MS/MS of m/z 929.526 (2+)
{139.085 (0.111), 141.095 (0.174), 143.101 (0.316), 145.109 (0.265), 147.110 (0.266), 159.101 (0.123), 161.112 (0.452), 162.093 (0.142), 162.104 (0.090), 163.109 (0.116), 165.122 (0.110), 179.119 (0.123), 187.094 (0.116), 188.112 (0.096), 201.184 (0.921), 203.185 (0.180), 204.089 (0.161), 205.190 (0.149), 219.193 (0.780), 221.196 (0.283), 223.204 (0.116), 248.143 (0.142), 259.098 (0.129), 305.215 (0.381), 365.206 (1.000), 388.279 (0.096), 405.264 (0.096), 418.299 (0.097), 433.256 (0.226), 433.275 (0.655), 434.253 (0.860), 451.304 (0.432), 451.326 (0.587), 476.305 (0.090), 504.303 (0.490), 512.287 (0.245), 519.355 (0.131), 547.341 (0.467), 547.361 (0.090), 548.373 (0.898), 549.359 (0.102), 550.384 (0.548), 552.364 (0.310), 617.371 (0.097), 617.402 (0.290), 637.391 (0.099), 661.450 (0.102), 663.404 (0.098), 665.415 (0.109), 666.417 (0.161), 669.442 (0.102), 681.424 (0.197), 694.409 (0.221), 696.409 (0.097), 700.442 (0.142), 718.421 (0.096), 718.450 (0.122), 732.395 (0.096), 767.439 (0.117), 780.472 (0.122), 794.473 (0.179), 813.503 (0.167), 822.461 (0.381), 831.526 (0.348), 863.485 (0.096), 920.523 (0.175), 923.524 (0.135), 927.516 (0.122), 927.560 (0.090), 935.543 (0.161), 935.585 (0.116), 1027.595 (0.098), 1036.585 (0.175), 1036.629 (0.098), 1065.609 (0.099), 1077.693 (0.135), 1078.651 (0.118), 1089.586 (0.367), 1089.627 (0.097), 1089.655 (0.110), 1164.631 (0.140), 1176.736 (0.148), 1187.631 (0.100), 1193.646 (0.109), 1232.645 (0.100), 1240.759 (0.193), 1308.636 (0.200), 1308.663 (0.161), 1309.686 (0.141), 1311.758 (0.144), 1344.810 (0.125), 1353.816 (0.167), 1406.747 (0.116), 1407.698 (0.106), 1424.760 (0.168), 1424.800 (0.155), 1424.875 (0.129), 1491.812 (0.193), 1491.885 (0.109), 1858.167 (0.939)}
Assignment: (+304.21)-ELFQLEEDVK(+304.21) (99%)
Modified residues: an iTRAQ 8-plex tag on the N-terminus and an iTRAQ 8-plex tag on K10 | Elemental formula: C70[13C]14H136N18[15N]2O26 | Calculated mass: 1857.0345 Da | Matched intensity: 23% | Bonds covered: 8 of 9 | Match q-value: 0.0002 | Protein match: LIMR family protein (Ahy_A02g006738, A0A445EAP2) | Taxon: Arachis hypogaea | Measured neutral mass: 1857.037 Da
Peak labels:
cleaved tag 305.215
b1 434.253
y1 451.326
a2 519.355
b2 547.341
y2 550.384
y3 665.415
a3 666.417
b3 694.409
a4 794.473
b4 822.461
precursor-H2O++ 920.523
b5 935.543
y6 1036.585
y7 1164.631
b7 1193.646
b8 1308.663
y9 1424.800

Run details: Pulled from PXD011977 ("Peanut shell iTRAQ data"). Organism(s): Arachis hypogaea. Digest: trypsin. Spectra were acquired on TripleTOF 5600.